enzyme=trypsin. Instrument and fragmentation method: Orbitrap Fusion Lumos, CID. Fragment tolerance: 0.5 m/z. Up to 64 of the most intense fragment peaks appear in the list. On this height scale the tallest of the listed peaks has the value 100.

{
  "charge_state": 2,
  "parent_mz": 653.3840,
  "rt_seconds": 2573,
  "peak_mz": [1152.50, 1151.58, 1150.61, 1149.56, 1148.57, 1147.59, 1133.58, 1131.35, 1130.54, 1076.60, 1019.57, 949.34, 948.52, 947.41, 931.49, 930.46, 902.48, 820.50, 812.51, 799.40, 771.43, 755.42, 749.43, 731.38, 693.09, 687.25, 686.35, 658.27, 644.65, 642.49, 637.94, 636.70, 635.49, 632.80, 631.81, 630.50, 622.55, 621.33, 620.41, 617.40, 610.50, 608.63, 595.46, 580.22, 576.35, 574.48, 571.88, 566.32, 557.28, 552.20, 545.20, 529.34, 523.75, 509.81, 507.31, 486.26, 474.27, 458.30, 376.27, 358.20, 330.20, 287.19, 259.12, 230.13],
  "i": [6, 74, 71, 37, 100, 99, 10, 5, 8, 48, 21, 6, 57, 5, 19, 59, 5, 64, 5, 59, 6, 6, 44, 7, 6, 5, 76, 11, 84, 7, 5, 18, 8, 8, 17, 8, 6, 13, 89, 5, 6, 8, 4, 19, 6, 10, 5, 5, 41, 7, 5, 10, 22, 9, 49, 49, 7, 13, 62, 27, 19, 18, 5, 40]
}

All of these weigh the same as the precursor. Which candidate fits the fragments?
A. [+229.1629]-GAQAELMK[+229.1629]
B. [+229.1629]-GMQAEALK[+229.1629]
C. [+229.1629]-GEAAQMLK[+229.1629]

Result: A, [+229.1629]-GAQAELMK[+229.1629]. Matches (b and y ions) = 15 for A, 6 for B and 7 for C.

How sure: 99%
Explained peaks:
y_1 376.27
y_2 507.31
y_3 620.41
y_4 749.43
y_5 820.50
y_6 948.52
y_7 1019.57
b_1 287.19
b_2 358.20
b_3 486.26
b_4 557.28
b_5 686.35
b_6 799.40
b_7 930.46
y_4-H2O 731.38
a_1 259.12
a_2 330.20
a_3 458.30
a_4 529.34
a_6 771.43
a_7 902.48
precursor-H2O^2+ 644.65
y_3 iso1 621.33
b_5 iso1 687.25
y_6 iso1 949.34